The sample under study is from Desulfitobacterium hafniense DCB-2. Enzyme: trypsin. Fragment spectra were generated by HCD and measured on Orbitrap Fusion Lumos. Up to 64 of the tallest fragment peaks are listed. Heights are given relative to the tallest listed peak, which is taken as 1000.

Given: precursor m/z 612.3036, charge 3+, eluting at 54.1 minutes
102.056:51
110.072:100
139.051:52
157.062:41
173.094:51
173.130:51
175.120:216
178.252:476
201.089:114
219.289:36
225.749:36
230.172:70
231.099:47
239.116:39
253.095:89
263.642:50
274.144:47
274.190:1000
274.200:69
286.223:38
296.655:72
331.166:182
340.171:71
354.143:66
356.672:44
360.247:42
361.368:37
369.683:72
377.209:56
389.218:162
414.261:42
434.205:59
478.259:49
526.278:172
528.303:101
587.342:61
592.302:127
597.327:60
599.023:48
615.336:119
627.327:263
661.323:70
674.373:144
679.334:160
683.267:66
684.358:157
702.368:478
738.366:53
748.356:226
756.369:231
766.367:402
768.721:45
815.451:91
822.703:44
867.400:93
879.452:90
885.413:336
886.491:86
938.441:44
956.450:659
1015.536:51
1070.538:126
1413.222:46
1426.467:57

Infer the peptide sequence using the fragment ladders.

Precursor neutral mass is 1833.889 Da (m/z 612.3036, charge state 3+).

y series | from C-terminus | start H2O + H+ (19.018):
y1 175.120: +156.102 = R
y2 274.190: +99.070 = V
y3 389.218: +115.028 = D
y4 526.278: +137.060 = H
y5 627.327: +101.049 = T
y6 756.369: +129.042 = E
y7 885.413: +129.044 = E
y8 956.450: +71.037 = A
Gap from the last y ion to MH+: 878.45 = unidentified residues

b series (read from the N-terminus; start 1.007, a proton):
b1 377.209: +376.202 = M(+15.99) with the terminal +229.16
b2 478.259: +101.050 = T
b3 592.302: +114.043 = N
b4 679.334: +87.032 = S
b5 766.367: +87.033 = S
b6 879.452: +113.085 = L/I

The matched peptide reads (tmt)-M(ox)TNSSIAEETHDVR and has a calculated mass of 1833.873 Da. Telling L from I takes more than these masses.

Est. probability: 0.99
Peak annotations: 274.190 -> y2, 956.450 -> y8, 702.368 -> b5-64, 766.367 -> b5, 885.413 -> y7, 627.327 -> y5, 756.369 -> y6, 748.356 -> b5-18, 175.120 -> y1, 526.278 -> y4, 389.218 -> y3, 679.334 -> b4, 592.302 -> b3, 615.336 -> b4-64, 201.089 -> int. AE, 528.303 -> b3-64, 110.072 -> H immonium, 867.400 -> y7-18, 815.451 -> b6-64, 879.452 -> b6, 253.095 -> int. HD, 886.491 -> b7-64, 369.683 -> y6-18^2, 661.323 -> b4-18, 230.172 -> whole tag, 354.143 -> int. THD, 434.205 -> y7-18^2, 377.209 -> b1, 738.366 -> y6-18, 102.056 -> E immonium, 1015.536 -> b8-64, 173.094 -> int. AE-28, 263.642 -> y4^2, 478.259 -> b2, 231.099 -> int. ET, 938.441 -> y8-18, 414.261 -> b2-64, 239.116 -> int. TH